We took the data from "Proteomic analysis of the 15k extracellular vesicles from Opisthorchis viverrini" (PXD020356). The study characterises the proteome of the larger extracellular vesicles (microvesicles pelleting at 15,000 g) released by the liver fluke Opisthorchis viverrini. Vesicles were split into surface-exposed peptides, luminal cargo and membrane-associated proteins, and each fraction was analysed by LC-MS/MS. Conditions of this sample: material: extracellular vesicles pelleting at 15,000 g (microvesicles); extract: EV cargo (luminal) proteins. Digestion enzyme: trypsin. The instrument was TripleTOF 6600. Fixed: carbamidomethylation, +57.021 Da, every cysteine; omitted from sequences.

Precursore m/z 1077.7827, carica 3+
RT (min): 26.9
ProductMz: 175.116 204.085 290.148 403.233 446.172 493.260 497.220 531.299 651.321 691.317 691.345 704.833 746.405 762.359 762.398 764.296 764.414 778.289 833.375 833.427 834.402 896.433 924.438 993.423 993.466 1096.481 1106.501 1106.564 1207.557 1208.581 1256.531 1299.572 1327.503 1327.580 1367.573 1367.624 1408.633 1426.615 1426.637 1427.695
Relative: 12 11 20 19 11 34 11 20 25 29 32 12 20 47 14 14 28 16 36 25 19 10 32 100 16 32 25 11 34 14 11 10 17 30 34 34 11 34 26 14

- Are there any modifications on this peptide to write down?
  None to report.

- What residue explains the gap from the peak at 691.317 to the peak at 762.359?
  The separation is 71.042, consistent with alanine (A) at residue mass 71.037.

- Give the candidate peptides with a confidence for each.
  {"HNIQGTLCGDCAVDYCCTLCAACQLDR": "secure"}

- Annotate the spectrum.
  175.12 y(1), 290.15 y(2), 403.23 y(3), 531.30 y(4), 691.32 y(5), 762.36 y(6), 993.42 y(8), 497.22 y(8)^2, 1106.50 y(9), 1207.56 y(10), 1367.57 y(11), 493.26 b(4), 651.32 b(6), 764.41 b(7), 924.44 b(8), 1096.48 b(10), 1256.53 b(11), 1426.62 b(13), 746.41 b(7)-H2O, 1408.63 b(13)-H2O, 446.17 LCGD internal